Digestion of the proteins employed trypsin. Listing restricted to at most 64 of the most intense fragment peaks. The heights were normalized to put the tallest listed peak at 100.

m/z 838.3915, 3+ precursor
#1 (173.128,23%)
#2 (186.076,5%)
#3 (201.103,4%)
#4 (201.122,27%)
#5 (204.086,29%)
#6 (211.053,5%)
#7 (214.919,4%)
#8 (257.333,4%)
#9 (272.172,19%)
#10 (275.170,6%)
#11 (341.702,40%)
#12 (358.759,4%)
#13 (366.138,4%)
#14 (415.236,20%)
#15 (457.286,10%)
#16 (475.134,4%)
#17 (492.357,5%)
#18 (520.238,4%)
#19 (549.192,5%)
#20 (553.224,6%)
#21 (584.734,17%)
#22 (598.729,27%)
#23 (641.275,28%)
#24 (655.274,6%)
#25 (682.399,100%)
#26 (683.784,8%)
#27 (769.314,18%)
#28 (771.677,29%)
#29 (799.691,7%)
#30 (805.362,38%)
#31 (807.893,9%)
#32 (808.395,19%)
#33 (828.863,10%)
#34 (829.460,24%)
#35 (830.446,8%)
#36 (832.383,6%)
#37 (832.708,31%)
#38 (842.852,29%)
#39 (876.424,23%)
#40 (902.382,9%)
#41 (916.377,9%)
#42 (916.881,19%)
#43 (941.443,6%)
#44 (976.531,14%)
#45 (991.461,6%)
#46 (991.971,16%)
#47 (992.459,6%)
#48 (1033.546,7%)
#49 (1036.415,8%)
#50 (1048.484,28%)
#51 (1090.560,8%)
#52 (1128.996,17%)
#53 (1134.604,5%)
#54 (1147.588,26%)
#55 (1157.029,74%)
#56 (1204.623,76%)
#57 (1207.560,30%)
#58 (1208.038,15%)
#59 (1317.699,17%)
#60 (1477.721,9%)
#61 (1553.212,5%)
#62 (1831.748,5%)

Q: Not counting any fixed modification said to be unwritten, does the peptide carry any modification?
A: Yes, carbamidomethylation on C4 and carbamidomethylation on C10.

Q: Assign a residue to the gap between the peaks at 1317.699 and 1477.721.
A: Subtraction gives 160.022, which matches the residue mass of cysteine (C) with carbamidomethylation (160.031).

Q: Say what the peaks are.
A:
272.172 y2 +PR
457.286 y4 +GK
682.399 y6 +PQ
341.702 y6²⁺
829.460 y7 +F
415.236 y7²⁺
976.531 y8 +F
1033.546 y9 +G
1090.560 y10 +G
1147.588 y11 +G
1204.623 y12 +G
1317.699 y13 +I
1477.721 y14 +C[Carbamidomethyl]
807.893 y15²⁺ +H
876.424 y16²⁺ +H
991.461 y18²⁺ +TE
1048.484 y19²⁺ +N
1157.029 y21²⁺ +GC[Carbamidomethyl]
771.677 y21³⁺
1207.560 y22²⁺ +T
805.362 y22³⁺
201.122 b2 +VT
1036.415 b9
598.729 b10²⁺ +C[Carbamidomethyl]
655.274 b11²⁺ +I
683.784 b12²⁺ +G
769.314 b15²⁺ +GGG
842.852 b16²⁺ +F
1831.748 b17 +F
916.377 b17²⁺
173.128 a2
832.383 precursor-H2O³⁺
832.708 precursor-NH3³⁺
916.881 b17²⁺+i

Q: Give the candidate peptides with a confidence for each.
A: VTGC[Carbamidomethyl]NTEHHC[Carbamidomethyl]IGGGGFFPQGKPR
P(correct): 99%